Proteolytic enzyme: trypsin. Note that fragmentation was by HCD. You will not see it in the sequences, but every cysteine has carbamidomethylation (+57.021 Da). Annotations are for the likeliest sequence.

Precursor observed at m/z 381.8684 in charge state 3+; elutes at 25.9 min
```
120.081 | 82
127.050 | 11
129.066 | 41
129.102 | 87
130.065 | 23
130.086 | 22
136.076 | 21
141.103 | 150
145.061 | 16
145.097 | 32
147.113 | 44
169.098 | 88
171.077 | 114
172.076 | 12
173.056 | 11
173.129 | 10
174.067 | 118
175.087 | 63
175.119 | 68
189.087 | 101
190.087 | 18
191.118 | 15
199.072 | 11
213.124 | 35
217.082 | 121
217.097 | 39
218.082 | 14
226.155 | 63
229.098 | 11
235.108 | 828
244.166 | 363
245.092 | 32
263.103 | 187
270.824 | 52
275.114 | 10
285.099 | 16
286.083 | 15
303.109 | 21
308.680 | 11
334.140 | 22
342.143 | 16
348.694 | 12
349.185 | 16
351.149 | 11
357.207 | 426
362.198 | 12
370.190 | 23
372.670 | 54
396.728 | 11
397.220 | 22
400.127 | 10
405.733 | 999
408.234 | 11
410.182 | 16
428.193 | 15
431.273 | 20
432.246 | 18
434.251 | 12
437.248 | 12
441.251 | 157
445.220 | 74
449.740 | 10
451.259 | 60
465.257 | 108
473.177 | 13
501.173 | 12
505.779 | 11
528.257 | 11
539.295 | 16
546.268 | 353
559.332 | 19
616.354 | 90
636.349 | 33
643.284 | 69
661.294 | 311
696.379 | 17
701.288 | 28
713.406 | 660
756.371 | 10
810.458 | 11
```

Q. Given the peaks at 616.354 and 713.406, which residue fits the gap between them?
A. That is a gap of 97.052, so it matches proline (P) (residue mass 97.053).

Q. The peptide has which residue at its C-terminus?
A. The residue is arginine (R).

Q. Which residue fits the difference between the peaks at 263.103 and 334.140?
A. Spacing 71.037 -> alanine (A), residue mass 71.037.

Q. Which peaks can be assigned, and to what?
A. 120.081 -> imm(F), 141.103 -> int. AP-CO, 169.098 -> int. AP, 175.119 -> y(1)+, 235.108 -> a(2)+, 245.092 -> b(2)-H2O+, 263.103 -> b(2)+, 270.824 -> y(7)+++, 308.680 -> y(5)++, 334.140 -> b(3)+, 348.694 -> y(6)-NH3++, 357.207 -> y(6)++, 397.220 -> y(7)-NH3++, 405.733 -> y(7)++, 431.273 -> y(3)+, 441.251 -> y(8)++, 539.295 -> int. PGQQK, 559.332 -> y(4)+, 616.354 -> y(5)+, 636.349 -> int. PPGQQK, 696.379 -> y(6)-NH3+, 713.406 -> y(6)+, 810.458 -> y(7)+

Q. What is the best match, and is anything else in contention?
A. DFAPPGQQKR (prob. 0.99)